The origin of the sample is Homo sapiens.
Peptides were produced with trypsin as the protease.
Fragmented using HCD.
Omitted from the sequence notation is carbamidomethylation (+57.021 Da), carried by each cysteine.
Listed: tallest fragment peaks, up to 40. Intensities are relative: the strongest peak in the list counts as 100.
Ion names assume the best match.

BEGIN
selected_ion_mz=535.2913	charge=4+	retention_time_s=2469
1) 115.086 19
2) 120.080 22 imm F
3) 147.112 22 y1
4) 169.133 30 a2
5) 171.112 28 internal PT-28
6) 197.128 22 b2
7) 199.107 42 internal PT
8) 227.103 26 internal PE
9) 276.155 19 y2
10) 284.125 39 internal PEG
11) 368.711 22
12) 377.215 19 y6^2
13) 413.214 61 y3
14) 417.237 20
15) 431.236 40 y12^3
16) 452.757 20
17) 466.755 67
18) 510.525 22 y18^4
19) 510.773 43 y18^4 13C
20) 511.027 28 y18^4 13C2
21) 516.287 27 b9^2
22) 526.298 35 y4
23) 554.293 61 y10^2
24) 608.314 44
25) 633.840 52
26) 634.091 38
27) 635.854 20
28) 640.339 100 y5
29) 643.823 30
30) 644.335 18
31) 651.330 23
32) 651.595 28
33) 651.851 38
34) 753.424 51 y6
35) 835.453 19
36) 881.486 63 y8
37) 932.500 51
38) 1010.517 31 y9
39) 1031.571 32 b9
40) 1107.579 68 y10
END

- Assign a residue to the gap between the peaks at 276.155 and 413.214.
  Here the gap is 137.059, a match for histidine (H) with its residue mass of 137.059.

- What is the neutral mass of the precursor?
  M = (m/z − 1.00728) × 4 = 2137.136 Da.

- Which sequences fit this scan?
  1. VPTFVRM[Oxidation]LAPEGALNIHEK (99%)